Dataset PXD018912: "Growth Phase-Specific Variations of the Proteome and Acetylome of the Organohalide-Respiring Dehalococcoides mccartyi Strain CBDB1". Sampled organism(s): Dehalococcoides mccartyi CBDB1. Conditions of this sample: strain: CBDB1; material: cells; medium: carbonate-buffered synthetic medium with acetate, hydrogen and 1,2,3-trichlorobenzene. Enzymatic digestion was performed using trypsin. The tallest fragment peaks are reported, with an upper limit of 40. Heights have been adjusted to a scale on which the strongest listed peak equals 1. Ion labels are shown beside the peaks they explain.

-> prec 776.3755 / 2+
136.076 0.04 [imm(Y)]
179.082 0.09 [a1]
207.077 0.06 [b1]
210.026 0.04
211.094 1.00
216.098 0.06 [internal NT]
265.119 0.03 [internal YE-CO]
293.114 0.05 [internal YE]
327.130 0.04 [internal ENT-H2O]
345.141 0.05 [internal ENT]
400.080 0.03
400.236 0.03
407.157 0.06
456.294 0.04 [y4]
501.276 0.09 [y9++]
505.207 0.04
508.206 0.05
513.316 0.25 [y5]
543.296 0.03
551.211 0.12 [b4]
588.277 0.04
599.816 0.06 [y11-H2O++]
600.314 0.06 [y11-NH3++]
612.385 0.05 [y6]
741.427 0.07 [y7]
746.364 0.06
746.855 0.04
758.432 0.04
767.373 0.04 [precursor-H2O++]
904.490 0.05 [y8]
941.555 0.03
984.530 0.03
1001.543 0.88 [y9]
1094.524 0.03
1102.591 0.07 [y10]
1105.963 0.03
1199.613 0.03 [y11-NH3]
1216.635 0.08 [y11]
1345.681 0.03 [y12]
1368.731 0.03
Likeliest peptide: [+43.0058]-YENTPYEVGPLAR
Est. probability: 0.90
Modifications: carbamylation on the N-terminus | Calculated mass: 1550.7365 Da | Intensity explained: 59% | Bonds covered: 9 of 12 | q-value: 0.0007 | Organism: Dehalococcoides mccartyi | Measured neutral mass: 1550.736 Da